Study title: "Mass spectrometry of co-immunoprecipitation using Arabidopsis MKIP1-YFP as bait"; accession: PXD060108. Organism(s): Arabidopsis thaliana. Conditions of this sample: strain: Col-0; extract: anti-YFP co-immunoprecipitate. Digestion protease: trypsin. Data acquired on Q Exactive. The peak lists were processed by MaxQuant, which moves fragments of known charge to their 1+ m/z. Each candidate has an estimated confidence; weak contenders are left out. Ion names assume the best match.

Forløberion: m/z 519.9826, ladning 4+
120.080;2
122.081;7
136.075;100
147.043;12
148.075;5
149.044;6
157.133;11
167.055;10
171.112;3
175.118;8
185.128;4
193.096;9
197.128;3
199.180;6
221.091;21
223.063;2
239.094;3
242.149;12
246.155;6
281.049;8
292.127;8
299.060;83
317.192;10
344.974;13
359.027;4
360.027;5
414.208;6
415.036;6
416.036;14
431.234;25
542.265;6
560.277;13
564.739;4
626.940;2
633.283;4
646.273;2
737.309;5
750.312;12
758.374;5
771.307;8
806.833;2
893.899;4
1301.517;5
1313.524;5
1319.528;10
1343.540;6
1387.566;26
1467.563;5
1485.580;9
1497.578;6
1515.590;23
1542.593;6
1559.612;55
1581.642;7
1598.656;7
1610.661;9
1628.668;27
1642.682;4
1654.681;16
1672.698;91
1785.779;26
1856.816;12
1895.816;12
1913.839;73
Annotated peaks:
| m/z | ion |
|---|---|
| 175.118 | y1 +R |
| 246.155 | y2 +A |
| 317.192 | y3 +A |
| 431.234 | y4 +N |
| 560.277 | y5 +E |
| 758.374 | y7 +PT |
| 1559.612 | y14 |
| 1672.698 | y15 +I |
| 1785.779 | y16 +I |
| 1856.816 | y17 +A |
| 1913.839 | y18 +G |
| 221.091 | b2 +YG |
| 292.127 | b3 +A |
| 1319.528 | b12 |
| 414.208 | y4-NH3 |
| 542.265 | y5-H2O |
| 1542.593 | y14-NH3 |
| 771.307 | y14-H2O 2+ |
| 1654.681 | y15-H2O |
| 1895.816 | y18-H2O |
| 1301.517 | b12-H2O |
| 1628.668 | b15-H2O |
| 193.096 | a2 |
| 157.133 | int AI-CO |
| 171.112 | int IG |
| 185.128 | int AI |
| 242.149 | int GAI |
| 120.080 | immonium F |
| 136.075 | immonium Y |
Putative peptide: YGAIIGDFNGWSPTENAAR with a calcium ion in place of two protons (+37.947 Da); the site is not settled
Chance of being right: 90%
Measured neutral mass: 2075.901 Da